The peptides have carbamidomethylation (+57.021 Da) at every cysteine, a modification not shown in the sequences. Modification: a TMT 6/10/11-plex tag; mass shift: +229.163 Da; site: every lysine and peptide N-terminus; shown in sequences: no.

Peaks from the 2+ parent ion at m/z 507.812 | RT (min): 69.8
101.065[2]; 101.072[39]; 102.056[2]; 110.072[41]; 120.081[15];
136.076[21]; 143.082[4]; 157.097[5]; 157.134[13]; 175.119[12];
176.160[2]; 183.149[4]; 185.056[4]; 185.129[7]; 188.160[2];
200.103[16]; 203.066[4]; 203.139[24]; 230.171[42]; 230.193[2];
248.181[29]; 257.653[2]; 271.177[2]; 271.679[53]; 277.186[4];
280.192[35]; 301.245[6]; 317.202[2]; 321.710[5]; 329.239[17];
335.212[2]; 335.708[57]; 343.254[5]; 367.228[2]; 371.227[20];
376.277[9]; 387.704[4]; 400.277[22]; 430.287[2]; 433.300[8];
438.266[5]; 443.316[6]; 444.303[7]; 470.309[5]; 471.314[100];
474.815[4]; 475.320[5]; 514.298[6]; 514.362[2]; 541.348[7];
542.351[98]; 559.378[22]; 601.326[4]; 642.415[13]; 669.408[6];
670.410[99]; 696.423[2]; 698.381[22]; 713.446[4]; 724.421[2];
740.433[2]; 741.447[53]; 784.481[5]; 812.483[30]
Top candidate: VAAAQAALA, 0.99
Modified residues: only the fixed ones; Calculated mass: 1013.6072 Da; Share of listed intensity explained: 55%; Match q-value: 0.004; Organism: Felis catus; Neutral mass: 1013.609 Da; Specificity: one end was not made by the enzyme; Stretches of unproven order: L8-A9
Identified fragments:
101.072: immonium Q
143.082: int(AA)
185.129: y2-H2O
200.103: int(AQ)
203.139: y2
230.171: intact tag
301.245: a1
329.239: b1
400.277: b2
443.316: a3
471.314: b3
542.351: b4
642.415: a5
670.410: b5
724.421: b6-NH3
741.447: b6
812.483: b7

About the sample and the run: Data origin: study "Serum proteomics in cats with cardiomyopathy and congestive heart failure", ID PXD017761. The biological material was derived from Felis catus. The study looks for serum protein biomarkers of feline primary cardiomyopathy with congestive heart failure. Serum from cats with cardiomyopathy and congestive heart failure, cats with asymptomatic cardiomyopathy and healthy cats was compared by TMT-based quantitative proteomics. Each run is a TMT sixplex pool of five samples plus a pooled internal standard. Conditions of this sample: material: serum. Digestion of the proteins employed trypsin. The instrument in this experiment was Q Exactive.